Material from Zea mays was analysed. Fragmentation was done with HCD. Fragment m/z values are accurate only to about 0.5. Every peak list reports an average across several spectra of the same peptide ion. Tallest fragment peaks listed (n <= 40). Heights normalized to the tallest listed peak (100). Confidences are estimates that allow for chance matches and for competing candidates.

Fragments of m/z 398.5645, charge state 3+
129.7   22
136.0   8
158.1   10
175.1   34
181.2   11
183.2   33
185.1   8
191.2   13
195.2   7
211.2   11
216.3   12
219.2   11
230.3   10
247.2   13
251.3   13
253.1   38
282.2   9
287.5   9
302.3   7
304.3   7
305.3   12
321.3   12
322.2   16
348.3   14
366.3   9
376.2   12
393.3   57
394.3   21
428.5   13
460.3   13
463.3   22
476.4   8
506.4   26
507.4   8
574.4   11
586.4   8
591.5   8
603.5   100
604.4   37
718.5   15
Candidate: KPLHDPIAFR (prob. 0.99)
Order not fixed by the main ion series: K1-L3
Explained peaks:
y5+ 603.5
y3+ 393.3
y5+ 13C 604.4
y1+ 175.1
y4+ 506.4
y3+ 13C 394.3
y2+ 322.2
y6+ 718.5
y7++ 428.5
b3-H2O+ 321.3
y2-NH3+ 305.3
y3-NH3+ 376.2
b5-NH3+ 574.4
y1-NH3+ 158.1
b5+ 591.5
y5-NH3+ 586.4
y4+ 13C 507.4
b4+ 476.4
y5++ 302.3
y2-H2O+ 304.3